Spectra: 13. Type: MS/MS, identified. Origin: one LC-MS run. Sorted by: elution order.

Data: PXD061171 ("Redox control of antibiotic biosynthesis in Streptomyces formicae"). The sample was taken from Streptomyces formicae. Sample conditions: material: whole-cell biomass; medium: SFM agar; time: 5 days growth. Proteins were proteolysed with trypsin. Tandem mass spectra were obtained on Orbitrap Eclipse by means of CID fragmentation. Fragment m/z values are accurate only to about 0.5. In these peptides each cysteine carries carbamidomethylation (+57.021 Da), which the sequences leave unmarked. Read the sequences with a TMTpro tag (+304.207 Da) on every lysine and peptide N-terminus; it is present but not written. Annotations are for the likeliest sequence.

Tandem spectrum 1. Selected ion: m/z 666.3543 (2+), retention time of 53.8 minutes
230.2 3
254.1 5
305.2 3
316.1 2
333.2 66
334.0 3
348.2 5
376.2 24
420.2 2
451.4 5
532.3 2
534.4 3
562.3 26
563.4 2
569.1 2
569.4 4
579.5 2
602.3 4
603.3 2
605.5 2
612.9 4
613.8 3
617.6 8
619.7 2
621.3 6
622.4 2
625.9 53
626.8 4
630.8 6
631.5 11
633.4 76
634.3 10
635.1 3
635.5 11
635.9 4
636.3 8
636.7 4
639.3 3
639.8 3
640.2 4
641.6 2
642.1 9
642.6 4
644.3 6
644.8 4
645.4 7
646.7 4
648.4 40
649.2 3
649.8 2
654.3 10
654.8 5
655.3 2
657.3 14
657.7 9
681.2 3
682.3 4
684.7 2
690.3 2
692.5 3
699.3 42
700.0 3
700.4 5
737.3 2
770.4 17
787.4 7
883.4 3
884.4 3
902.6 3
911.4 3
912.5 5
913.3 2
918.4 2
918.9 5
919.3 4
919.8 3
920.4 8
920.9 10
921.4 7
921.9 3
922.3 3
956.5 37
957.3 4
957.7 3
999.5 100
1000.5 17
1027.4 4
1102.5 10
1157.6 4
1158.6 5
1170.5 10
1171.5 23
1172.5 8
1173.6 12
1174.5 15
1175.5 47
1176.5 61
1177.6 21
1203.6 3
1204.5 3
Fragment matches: y3 (333.2), y6 (602.3), y7 (699.3), y8 (770.4), y9 (956.5), b1 (376.2), b2 (562.3), b3 (633.4), b5 (787.4), b7 (999.5), b9 (1157.6), y3-NH3 (316.1), y7-NH3 (682.3), a1 (348.2), a2 (534.4), a3 (605.5), precursor-H2O 2+ (657.3), b2 M+1 (563.4), b3 M+1 (634.3), y9 M+1 (957.3), b7 M+1 (1000.5)
Peptide candidates:
* AWAPGPDGTR (prob. 0.99)

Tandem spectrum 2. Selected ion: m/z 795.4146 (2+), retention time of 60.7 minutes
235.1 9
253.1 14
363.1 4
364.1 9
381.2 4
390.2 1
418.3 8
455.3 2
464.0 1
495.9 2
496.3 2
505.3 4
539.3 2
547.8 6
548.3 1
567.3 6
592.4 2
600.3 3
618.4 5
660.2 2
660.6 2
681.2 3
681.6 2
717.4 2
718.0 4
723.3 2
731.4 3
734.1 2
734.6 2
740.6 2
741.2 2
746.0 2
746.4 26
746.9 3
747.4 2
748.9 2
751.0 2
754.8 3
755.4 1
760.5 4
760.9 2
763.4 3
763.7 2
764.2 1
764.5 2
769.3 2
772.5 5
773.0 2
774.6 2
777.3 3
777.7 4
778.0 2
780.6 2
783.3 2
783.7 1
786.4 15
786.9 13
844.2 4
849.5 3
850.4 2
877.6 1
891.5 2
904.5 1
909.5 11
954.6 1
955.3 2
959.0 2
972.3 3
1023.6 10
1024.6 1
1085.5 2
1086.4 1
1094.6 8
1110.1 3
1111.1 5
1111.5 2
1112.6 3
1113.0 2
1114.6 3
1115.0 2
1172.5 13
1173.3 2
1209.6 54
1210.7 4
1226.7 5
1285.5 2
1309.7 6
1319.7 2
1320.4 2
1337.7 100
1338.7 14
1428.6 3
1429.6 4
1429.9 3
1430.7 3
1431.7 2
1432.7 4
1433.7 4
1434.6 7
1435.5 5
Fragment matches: y2 (253.1), y3 (381.2), y5 (567.3), y6 (681.2), y8 (972.3), y10 (1172.5), b1 (418.3), b2 (505.3), b3 (618.4), b4 (746.4), b5 (909.5), b6 (1023.6), b7 (1094.6), b8 (1209.6), b9 (1337.7), b10 (1434.6), y2-H2O (235.1), y3-H2O (363.1), y3-NH3 (364.1), b3-H2O (600.3), a9 (1309.7), precursor-H2O 2+ (786.4), b6 M+1 (1024.6), y10 M+1 (1173.3), b8 M+1 (1210.7), b9 M+1 (1338.7), b10 M+1 (1435.5)
Peptide candidates:
* ISIQYNADQPH (prob. 0.99)

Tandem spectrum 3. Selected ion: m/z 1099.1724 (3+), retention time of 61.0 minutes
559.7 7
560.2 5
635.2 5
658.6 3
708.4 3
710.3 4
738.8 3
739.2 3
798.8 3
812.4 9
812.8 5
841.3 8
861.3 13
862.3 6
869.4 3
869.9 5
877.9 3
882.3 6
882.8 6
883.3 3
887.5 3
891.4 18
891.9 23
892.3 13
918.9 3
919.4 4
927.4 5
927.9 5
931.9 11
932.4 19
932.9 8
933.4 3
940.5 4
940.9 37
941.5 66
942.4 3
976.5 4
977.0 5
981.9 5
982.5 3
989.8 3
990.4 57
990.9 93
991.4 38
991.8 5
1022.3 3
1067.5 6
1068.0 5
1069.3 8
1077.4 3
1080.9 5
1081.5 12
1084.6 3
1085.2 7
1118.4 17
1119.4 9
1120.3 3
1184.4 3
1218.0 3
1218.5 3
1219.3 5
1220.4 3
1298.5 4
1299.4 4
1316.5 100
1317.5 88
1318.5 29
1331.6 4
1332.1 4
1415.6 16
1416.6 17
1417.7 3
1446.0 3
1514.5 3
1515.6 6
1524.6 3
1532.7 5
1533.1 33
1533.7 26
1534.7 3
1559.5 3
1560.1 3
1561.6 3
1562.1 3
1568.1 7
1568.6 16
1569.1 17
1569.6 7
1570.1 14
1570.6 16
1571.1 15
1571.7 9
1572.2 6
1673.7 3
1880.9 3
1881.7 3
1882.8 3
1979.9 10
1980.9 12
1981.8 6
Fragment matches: y6 (635.2), y8 (861.3), y10 (1118.4), y11 (1219.3), y12 (1316.5), y13 (1415.6), y13 2+ (708.4), y14 (1514.5), b11 2+ (812.4), b13 2+ (891.9), b14 (1880.9), b14 2+ (940.9), b15 (1979.9), b15 2+ (990.9), b25 2+ (1533.1), y12-H2O (1298.5), b14-H2O 2+ (931.9), y8 M+1 (862.3), y10 M+1 (1119.4), y11 M+1 (1220.4), y12-H2O M+1 (1299.4), y12 M+1 (1317.5), y13 M+1 (1416.6), b14 M+1 (1881.7), b15 M+1 (1980.9)
Peptide candidates:
* TSRPCPQCQGFGTVVPTPCPECAGDGR (prob. 0.99)

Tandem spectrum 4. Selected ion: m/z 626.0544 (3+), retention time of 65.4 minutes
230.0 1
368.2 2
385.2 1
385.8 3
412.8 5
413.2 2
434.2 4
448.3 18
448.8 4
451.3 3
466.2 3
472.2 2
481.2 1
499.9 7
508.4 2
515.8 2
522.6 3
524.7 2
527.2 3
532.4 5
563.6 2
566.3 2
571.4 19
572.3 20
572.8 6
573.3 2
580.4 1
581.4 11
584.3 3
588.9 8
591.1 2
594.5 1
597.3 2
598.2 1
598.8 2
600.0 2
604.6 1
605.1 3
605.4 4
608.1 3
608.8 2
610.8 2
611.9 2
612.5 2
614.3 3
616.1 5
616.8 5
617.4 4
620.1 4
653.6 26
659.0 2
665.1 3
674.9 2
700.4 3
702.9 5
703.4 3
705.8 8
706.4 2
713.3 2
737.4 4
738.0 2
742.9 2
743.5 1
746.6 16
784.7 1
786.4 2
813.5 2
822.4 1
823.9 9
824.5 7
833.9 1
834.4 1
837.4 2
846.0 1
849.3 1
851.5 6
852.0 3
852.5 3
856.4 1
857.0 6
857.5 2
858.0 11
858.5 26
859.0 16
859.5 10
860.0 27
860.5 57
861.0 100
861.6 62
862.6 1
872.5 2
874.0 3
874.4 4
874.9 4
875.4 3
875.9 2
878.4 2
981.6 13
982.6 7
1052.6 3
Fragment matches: y4 (472.2), y5 (571.4), y6 (700.4), y9 (981.6), y10 (1052.6), b2 (824.5), b3 2+ (448.3), b6 2+ (588.9), b7 2+ (653.6), b9 2+ (746.6), y9 M+1 (982.6)
Peptide candidates:
* SKAPALEVSPLR (prob. 0.99)

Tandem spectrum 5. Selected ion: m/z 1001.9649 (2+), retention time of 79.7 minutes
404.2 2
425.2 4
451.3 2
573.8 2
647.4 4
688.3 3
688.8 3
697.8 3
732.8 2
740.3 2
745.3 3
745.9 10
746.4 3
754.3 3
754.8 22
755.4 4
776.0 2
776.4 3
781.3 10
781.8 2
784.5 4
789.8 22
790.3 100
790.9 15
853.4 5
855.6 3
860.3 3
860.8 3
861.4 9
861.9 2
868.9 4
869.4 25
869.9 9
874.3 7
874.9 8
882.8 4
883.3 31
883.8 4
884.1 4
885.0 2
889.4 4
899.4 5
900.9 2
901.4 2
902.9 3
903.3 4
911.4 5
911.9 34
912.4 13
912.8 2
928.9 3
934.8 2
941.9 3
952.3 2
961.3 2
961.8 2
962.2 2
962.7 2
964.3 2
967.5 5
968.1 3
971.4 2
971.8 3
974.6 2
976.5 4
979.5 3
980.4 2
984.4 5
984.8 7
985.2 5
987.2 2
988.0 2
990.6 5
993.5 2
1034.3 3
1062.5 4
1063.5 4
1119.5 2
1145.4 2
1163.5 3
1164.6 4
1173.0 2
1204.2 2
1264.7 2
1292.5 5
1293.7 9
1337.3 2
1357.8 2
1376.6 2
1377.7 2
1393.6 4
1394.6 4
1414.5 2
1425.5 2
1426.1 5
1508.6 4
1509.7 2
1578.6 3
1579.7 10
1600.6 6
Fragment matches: y3 (425.2), b3 (647.4), b4 (784.5), b5 (899.4), b6 (1062.5), b7 (1163.5), b8 (1292.5), b9 (1393.6), b10 2+ (754.8), b11 (1578.6), b11 2+ (790.3), b12 2+ (883.3), b13 2+ (911.9), a8 (1264.7), b9 M+1 (1394.6)
Peptide candidates:
* VWGHDYTETNAWGY (prob. 0.99)

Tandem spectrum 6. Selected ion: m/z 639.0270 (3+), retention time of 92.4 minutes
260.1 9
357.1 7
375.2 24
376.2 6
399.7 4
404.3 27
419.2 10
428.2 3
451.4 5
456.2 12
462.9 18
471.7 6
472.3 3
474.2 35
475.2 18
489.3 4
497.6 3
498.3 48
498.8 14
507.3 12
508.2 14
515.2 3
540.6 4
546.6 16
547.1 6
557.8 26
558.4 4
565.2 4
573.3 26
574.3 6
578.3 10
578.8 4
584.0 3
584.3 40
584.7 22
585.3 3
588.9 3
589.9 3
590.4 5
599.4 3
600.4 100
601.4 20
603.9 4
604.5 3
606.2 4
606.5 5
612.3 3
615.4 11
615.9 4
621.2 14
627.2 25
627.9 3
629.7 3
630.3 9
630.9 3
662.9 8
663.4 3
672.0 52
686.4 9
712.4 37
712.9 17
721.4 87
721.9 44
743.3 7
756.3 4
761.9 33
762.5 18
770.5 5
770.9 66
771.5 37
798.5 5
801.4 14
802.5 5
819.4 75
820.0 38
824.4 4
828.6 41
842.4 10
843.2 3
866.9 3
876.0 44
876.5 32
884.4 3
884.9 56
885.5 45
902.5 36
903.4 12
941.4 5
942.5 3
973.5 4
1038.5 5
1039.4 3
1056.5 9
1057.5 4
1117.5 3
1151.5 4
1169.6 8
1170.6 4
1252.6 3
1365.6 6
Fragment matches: y2 (260.1), y3 (375.2), y4 (474.2), y5 (573.3), y6 (686.4), y7 (801.4), y8 (902.5), y9 (973.5), y11 (1117.5), b1 (404.3), b3 (600.4), b5 (798.5), b8 2+ (507.3), b9 2+ (557.8), b10 2+ (615.4), b11 2+ (672.0), b12 2+ (721.4), b13 2+ (770.9), b14 2+ (828.6), b15 2+ (884.9), y3-H2O (357.1), y4-H2O (456.2), b8-H2O 2+ (498.3), b11-H2O 2+ (662.9), b12-H2O 2+ (712.4), b13-H2O 2+ (761.9), b14-H2O 2+ (819.4), b15-H2O 2+ (876.0), y5 M+1 (574.3), b3 M+1 (601.4), y7 M+1 (802.5), y8 M+1 (903.4)
Peptide candidates:
* VPVPTGSATDLVVDLQ (prob. 0.99)

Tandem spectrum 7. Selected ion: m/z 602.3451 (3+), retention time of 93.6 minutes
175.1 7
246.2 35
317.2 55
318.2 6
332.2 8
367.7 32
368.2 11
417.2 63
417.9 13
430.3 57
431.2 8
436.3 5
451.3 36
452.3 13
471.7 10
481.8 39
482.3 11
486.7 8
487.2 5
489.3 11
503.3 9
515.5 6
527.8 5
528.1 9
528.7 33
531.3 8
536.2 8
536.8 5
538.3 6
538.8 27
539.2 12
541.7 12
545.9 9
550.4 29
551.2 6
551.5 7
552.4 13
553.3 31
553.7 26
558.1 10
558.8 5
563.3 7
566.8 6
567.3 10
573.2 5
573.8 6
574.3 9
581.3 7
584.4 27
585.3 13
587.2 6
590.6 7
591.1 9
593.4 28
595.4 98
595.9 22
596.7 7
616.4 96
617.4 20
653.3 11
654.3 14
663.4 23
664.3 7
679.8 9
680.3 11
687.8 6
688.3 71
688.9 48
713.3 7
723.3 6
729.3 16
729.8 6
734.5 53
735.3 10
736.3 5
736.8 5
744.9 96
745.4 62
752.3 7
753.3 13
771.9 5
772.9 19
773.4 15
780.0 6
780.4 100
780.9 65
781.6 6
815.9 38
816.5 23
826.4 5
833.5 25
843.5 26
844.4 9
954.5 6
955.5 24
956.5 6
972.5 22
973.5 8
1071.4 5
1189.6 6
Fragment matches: y1 (175.1), y2 (246.2), y3 (317.2), y4 (430.3), y5 (616.4), y6 (729.3), y7 (843.5), y8 (972.5), y8 2+ (486.7), y9 2+ (536.2), b3 (550.4), b4 (663.4), b5 (734.5), b6 (833.5), b7 2+ (481.8), b8 2+ (538.8), b9 (1189.6), b9 2+ (595.4), b10 2+ (688.3), b11 2+ (744.9), b12 2+ (780.4), b13 2+ (815.9), y8-H2O (954.5), y8-NH3 (955.5), a2 (451.3), y4 M+1 (431.2), b3 M+1 (551.2), y5 M+1 (617.4), b4 M+1 (664.3), b5 M+1 (735.3), y7 M+1 (844.4), y8-NH3 M+1 (956.5), y8 M+1 (973.5)
Peptide candidates:
* SSALAVENLWLAAR (prob. 0.99)

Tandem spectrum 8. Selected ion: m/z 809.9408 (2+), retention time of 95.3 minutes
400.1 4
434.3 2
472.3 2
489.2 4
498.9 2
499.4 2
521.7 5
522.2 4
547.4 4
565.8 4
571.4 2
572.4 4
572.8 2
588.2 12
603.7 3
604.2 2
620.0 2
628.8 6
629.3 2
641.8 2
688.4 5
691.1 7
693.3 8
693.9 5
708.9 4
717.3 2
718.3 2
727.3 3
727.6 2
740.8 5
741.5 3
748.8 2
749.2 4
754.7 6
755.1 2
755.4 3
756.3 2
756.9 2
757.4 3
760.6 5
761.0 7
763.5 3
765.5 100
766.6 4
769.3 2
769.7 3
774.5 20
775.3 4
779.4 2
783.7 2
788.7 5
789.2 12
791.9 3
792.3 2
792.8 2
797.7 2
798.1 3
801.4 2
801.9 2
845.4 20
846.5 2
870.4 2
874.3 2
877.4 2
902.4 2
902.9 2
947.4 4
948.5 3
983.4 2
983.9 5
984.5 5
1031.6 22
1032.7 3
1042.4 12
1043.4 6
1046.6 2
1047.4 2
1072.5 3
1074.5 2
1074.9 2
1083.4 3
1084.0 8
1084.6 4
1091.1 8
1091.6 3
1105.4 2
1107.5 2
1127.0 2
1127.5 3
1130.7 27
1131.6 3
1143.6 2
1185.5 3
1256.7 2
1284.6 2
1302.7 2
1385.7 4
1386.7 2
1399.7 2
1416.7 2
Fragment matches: y5 (489.2), y6 (588.2), y8 (845.4), y11 (1072.5), y12 (1185.5), b1 (434.3), b2 (547.4), b7 (1031.6), b8 (1130.7), b10 (1302.7), b11 (1416.7), b5 or y7 (774.5), y8 M+1 (846.5), b7 M+1 (1032.7), b8 M+1 (1131.6)
Peptide candidates:
* EIGGIAWVGDNLA (prob. 0.99)

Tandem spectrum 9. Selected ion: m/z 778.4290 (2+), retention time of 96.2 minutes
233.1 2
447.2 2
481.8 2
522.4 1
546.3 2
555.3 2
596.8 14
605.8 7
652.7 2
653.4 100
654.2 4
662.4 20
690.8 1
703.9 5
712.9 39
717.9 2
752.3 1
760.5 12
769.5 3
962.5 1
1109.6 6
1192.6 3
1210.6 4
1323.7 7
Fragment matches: y2 (233.1), y4 (447.2), b6 (962.5), b7 (1109.6), b8 (1210.6), b9 (1323.7), b8-H2O (1192.6), precursor-H2O 2+ (769.5)
Peptide candidates:
* VVDENTFTITL (prob. 0.90)

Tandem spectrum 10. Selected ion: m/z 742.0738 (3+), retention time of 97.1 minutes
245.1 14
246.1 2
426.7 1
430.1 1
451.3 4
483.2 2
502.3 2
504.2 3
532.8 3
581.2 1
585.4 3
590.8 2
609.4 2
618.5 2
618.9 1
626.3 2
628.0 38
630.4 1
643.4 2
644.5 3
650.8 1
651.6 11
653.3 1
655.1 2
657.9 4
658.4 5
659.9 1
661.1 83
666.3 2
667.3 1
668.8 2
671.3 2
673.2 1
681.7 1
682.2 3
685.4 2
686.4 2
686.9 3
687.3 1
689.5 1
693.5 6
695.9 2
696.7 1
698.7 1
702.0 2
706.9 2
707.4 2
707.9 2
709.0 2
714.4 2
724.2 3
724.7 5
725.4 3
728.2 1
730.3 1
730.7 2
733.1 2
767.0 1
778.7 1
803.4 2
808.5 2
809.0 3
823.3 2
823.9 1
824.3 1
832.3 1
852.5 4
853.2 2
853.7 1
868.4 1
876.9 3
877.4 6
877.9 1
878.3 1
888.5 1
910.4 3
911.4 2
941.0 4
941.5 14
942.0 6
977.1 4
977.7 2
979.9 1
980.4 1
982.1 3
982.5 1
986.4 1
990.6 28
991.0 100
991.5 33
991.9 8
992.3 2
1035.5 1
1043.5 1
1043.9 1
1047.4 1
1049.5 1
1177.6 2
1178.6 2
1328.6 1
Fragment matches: y2 (245.1), y8 (910.4), b5 (852.5), b9 2+ (657.9), b14 2+ (941.5), b14 3+ (628.0), b15 2+ (991.0), b15 3+ (661.1)
Peptide candidates:
* TFVAEIVLHGPFHQVPE (prob. 0.90)

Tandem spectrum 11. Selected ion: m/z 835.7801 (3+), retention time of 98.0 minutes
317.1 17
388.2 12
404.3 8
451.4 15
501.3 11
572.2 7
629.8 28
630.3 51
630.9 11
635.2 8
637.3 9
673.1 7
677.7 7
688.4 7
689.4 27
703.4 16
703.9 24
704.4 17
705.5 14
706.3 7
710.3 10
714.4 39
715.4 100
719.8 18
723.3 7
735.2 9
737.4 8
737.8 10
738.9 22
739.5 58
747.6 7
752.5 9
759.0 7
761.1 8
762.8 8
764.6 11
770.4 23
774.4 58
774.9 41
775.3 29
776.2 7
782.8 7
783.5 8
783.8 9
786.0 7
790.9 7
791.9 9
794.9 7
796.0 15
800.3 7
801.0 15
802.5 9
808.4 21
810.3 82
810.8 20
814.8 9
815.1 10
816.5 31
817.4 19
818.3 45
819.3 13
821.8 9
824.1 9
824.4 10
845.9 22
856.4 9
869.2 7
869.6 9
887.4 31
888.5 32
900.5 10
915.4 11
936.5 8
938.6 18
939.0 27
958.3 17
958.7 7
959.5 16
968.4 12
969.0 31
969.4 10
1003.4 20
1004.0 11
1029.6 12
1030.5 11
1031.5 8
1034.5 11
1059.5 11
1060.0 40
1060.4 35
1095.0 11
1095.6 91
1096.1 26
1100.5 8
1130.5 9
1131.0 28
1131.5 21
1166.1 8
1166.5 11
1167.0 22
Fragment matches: y3 (317.1), y4 (388.2), y5 (501.3), y6 (630.3), y8 (816.5), y9 (887.4), y11 (1029.6), y12 (1100.5), b5 (704.4), b7 (900.5), b12 2+ (703.4), b13 2+ (738.9), b14 2+ (774.4), b15 2+ (810.3), b18 2+ (938.6), b20 2+ (1060.0), b21 2+ (1095.6), b23 2+ (1166.1), b3-H2O (572.2), b6-H2O (783.5), y10 or y21 2+ (958.3), y8 M+1 (817.4)
Peptide candidates:
* ALTGGPVSAEAFAAAADAELAAAR (prob. 0.99)

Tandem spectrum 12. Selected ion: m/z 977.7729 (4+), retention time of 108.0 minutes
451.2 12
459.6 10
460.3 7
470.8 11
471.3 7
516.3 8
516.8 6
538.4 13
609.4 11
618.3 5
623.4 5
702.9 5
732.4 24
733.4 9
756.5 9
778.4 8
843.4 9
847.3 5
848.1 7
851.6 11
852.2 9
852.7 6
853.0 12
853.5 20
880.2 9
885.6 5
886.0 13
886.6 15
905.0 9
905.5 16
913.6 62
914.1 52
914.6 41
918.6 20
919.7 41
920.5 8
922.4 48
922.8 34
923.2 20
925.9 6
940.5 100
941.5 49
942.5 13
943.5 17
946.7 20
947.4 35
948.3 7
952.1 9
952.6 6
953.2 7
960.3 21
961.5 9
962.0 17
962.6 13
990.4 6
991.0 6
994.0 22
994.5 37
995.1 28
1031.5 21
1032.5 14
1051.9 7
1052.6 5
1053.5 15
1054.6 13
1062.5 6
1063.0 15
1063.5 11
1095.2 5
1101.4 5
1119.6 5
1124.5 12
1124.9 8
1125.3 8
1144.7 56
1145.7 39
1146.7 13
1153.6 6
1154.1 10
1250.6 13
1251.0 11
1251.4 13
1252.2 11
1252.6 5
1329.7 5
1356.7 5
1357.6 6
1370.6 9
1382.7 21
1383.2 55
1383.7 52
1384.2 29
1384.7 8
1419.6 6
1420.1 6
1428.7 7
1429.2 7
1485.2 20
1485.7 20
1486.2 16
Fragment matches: y1 (451.2), y2 (538.4), y3 (609.4), y4 (756.5), y5 (843.4), y6 (940.5), y6 2+ (470.8), y7 (1053.5), y16 2+ (994.5), y22 2+ (1383.2), y22 3+ (922.4), b3 (618.3), b4 (732.4), b5 (918.6), b6 (1031.5), b7 (1144.7), b9 (1356.7), b4 M+1 (733.4), y6 M+1 (941.5), b6 M+1 (1032.5), b7 M+1 (1145.7), b9 M+1 (1357.6)
Peptide candidates:
* ELANWLIPDWELHPESVEAVTVLPSFASK with a sodium ion in place of a proton (+21.982 Da) (unlocalised) (prob. 0.90)

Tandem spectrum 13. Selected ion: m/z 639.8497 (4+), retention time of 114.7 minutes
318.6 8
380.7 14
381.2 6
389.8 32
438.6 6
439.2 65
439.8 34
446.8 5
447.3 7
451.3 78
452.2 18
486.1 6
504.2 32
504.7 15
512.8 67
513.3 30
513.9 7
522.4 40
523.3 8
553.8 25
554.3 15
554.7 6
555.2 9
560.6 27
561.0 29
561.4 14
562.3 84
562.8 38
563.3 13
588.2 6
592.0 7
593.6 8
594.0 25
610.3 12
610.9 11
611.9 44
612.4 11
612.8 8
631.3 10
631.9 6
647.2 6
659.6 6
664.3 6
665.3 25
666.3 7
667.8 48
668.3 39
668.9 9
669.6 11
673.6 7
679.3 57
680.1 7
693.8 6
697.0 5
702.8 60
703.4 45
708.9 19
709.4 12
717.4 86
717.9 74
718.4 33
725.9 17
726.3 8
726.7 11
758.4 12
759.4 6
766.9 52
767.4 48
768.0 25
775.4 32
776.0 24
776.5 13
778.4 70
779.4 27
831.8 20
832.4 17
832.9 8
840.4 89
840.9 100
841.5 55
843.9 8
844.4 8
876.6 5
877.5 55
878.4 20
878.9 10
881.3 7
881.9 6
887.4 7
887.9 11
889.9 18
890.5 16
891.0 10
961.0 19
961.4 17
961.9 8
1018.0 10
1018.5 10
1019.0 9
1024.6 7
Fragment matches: y1 (451.3), y2 (522.4), y9 2+ (667.8), y10 2+ (717.4), y11 2+ (766.9), y12 2+ (840.9), y13 2+ (889.9), b4 (665.3), b5 (778.4), b6 (877.5), b7 (1024.6), b9 2+ (611.9), b10 2+ (669.6), b11 2+ (725.9), b12 2+ (775.4), b13 2+ (843.9), b15 2+ (961.0), b16 2+ (1018.0), y1 M+1 (452.2), y2 M+1 (523.3), b4 M+1 (666.3), b5 M+1 (779.4), b6 M+1 (878.4)
Peptide candidates:
* GSDTLVFVVDLVDSFNAK and a sodium ion in place of a proton (+21.982 Da), position not fixed by the fragments (prob. 0.90)